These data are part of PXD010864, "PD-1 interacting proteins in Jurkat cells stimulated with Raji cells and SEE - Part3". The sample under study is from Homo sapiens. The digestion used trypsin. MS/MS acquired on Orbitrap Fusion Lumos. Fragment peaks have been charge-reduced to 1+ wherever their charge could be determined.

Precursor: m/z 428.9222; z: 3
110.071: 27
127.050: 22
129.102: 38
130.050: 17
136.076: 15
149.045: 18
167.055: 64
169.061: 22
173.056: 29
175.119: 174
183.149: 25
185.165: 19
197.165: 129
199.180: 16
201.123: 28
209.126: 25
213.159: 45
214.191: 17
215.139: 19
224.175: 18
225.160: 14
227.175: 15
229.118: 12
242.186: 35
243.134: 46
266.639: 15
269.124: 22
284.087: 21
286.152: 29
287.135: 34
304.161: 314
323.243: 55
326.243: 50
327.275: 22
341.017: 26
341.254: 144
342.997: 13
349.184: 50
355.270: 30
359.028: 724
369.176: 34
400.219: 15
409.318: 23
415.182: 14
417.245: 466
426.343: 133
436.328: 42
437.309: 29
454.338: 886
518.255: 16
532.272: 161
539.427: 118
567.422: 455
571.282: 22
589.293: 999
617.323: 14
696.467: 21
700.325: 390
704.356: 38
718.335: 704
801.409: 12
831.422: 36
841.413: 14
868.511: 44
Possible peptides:
1) KLVIIEGDLER: 0.99
Chemical formula: C57H101N15O18
Mass error: -0.1 ppm
Share of listed intensity explained: 80%
Cleavages seen: 9 of 10
Protein's organism: Homo sapiens
Neutral mass: 1283.745 Da
Ions assigned:
| m/z | ion |
|---|---|
| 173.056 | int. GD |
| 175.119 | y1 |
| 185.165 | int. LV-CO |
| 199.180 | int. II-CO |
| 201.123 | int. DL-CO |
| 209.126 | y3^2 |
| 213.159 | int. LV |
| 214.191 | a2 |
| 215.139 | int. IE-CO |
| 224.175 | b2-H2O |
| 225.160 | b2-NH3 |
| 227.175 | int. II |
| 229.118 | int. DL |
| 242.186 | b2 |
| 243.134 | int. IE |
| 266.639 | y4^2 |
| 286.152 | y2-H2O |
| 287.135 | y2-NH3 |
| 304.161 | y2 |
| 323.243 | b3-H2O |
| 326.243 | int. LVI |
| 341.254 | b3 |
| 400.219 | y3-NH3 |
| 415.182 | int. IEGD |
| 417.245 | y3 |
| 426.343 | a4 |
| 436.328 | b4-H2O |
| 437.309 | b4-NH3 |
| 454.338 | b4 |
| 532.272 | y4 |
| 539.427 | a5 |
| 567.422 | b5 |
| 571.282 | y5-H2O |
| 589.293 | y5 |
| 696.467 | b6 |
| 700.325 | y6-H2O |
| 718.335 | y6 |
| 831.422 | y7 |
| 868.511 | b8 |